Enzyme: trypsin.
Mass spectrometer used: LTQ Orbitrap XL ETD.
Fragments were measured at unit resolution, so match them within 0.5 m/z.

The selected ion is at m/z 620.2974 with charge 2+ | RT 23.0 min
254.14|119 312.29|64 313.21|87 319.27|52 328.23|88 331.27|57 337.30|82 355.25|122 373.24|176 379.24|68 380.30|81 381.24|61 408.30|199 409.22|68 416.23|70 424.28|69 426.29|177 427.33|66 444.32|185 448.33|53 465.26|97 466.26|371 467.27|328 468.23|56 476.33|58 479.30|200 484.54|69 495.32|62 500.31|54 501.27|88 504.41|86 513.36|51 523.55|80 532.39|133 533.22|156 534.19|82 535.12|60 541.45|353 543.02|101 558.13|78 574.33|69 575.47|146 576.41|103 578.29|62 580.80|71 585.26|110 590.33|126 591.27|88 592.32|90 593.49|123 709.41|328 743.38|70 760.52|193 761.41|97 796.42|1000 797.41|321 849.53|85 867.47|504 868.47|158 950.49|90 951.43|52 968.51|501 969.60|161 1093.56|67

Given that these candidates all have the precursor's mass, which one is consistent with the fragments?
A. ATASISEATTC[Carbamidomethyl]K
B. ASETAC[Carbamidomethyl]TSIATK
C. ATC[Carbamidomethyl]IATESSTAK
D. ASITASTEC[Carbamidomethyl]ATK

D, namely ASITASTEC[Carbamidomethyl]ATK.

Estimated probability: 99%
Fragment matches: 319.27 = y_3; 479.30 = y_4; 709.41 = y_6; 796.42 = y_7; 867.47 = y_8; 968.51 = y_9; 541.45 = y_10(2+); 373.24 = b_4; 444.32 = b_5; 1093.56 = b_11; 590.33 = y_5-H2O; 950.49 = y_9-H2O; 254.14 = b_3-H2O; 355.25 = b_4-H2O; 426.29 = b_5-H2O; 513.36 = b_6-H2O; 743.38 = b_8-H2O; 416.23 = a_5; 797.41 = y_7 iso1; 868.47 = y_8 iso1; 969.60 = y_9 iso1